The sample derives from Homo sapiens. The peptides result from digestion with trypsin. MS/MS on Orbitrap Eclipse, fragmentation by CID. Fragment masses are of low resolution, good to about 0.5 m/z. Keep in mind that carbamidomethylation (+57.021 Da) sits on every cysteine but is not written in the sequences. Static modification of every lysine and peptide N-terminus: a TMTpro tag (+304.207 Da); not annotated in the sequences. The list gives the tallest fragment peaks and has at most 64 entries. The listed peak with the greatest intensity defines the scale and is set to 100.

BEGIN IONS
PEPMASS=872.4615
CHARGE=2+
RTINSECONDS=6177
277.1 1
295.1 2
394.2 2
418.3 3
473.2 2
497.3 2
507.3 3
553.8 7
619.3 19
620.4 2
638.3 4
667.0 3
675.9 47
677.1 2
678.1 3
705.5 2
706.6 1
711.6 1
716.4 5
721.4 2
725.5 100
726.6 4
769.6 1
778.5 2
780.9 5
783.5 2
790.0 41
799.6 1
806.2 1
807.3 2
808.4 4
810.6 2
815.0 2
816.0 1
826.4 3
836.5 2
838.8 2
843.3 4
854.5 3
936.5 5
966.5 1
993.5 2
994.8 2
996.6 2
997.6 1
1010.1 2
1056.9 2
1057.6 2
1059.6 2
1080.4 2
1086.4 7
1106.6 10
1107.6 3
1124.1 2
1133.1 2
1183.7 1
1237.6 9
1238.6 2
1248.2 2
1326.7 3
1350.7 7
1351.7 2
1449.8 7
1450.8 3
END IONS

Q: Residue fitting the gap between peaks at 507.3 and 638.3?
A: A residue mass of 131.0, that of methionine (M), matches the observed gap of 131.0.

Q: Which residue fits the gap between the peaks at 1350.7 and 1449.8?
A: The residue mass of valine (V) is 99.1, which matches the gap of 99.1.

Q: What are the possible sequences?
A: {"ISDTGSAGLMLVEF": "confident"}

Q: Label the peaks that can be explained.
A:
  295.1 y2
  394.2 y3
  418.3 b1
  507.3 y4
  619.3 b10^2+
  638.3 y5
  721.4 b4
  778.5 b5
  808.4 y7
  936.5 b7
  993.5 b8
  1106.6 b9
  1107.6 b9 13C
  1237.6 b10
  1238.6 b10 13C
  1326.7 y13
  1350.7 b11
  1351.7 b11 13C
  1449.8 b12
  1450.8 b12 13C

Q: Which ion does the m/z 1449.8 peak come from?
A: The signal at m/z 1449.8 is annotated b12: the first 12 residues (ISDTGSAGLMLV), charge 1+.

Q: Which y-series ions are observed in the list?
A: y2, y3, y4, y5, y7 and y13.

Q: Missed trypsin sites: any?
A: Count: 0.

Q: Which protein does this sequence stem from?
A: Protein disulfide-isomerase A3 (PDIA3, P30101), residues 39 to 52.